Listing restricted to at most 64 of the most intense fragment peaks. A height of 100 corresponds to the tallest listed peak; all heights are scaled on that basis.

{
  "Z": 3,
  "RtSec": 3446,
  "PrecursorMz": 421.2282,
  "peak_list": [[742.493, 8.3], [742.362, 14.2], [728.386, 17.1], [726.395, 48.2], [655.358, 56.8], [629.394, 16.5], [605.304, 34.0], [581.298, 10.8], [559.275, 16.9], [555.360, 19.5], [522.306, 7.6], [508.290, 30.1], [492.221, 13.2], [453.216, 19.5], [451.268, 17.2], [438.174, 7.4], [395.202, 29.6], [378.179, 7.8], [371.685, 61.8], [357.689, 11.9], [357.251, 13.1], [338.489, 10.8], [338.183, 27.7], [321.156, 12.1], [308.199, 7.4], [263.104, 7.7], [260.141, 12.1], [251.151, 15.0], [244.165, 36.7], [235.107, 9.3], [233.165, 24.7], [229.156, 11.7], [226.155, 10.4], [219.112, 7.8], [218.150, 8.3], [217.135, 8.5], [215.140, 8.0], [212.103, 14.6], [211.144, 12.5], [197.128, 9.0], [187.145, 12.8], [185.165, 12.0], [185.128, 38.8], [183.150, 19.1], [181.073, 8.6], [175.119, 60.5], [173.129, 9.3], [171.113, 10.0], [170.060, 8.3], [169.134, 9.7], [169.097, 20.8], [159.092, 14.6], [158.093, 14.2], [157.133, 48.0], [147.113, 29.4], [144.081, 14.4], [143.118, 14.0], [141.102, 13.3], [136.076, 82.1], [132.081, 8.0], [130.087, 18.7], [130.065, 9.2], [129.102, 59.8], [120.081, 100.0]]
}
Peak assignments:
| m/z | ion |
|---|---|
| 147.113 | y1 |
| 244.165 | y2 |
| 357.251 | y3 |
| 492.221 | b3 |
| 605.304 | b4 |
| 742.362 | b5 |
| 371.685 | b5++ |
| 453.216 | b6++ |
| 129.102 | y1-H2O |
| 130.087 | y1-NH3 |
| 226.155 | y2-H2O |
| 136.076 | Imm-Y |
First choice: [Carbamyl]-REYLHYIPK (35%)
Neutral mass: 1260.663 Da

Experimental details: The sample comes from Sporothrix sp. The enzyme used for digestion was trypsin. Recorded with HCD fragmentation (instrument: Orbitrap Exploris 480).